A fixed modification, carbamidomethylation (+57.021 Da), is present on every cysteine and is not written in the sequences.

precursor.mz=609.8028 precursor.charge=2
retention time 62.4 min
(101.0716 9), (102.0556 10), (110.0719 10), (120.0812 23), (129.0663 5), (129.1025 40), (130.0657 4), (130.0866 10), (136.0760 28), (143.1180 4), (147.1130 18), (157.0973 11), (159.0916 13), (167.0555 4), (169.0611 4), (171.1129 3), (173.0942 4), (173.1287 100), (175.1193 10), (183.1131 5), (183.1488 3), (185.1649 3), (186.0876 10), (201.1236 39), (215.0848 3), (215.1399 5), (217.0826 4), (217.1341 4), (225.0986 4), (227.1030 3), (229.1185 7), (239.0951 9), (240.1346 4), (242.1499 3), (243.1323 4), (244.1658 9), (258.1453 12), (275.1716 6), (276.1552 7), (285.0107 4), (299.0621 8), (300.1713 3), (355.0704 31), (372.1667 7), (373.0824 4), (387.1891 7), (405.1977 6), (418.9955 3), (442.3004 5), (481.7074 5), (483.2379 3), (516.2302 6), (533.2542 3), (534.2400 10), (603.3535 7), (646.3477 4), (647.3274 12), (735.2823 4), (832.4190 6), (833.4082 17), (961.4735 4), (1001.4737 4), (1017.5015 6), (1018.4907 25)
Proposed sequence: SLGQWLQ[+0.9840]EEK, very likely
Monoisotopic mass: 1217.5928 Da
Error: -1.5 ppm
Bond coverage: 8 of 9
Protein match: Carbamoyl-phosphate synthase [ammonia], mitochondrial (CPS1, P31327)
Location: 148-157
Precursor neutral mass: 1217.591 Da
Ions assigned: 101.0716 immonium Q; 102.0556 immonium E; 129.1025 y1-H2O; 130.0866 y1-NH3; 143.1180 int LG-CO; 147.1130 y1; 159.0916 immonium W; 171.1129 int LG; 173.1287 a2; 183.1131 b2-H2O; 186.0876 int GQ; 201.1236 b2; 215.1399 int LQ[+0.9840]-CO; 240.1346 b3-H2O; 243.1323 int LQ[+0.9840]; 258.1453 b3; 276.1552 y2; 300.1713 int WL; 372.1667 int GQW; 387.1891 y3-H2O; 405.1977 y3; 516.2302 y4-H2O; 534.2400 y4; 647.3274 y5; 833.4082 y6; 961.4735 y7; 1001.4737 y8-NH3; 1018.4907 y8

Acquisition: The sample was prepared from Homo sapiens. Experimental condition: material: liver tissue; method: LC-MS/MS, Q Exactive HF. Protease for the digest: trypsin. Note that fragmentation was by HCD.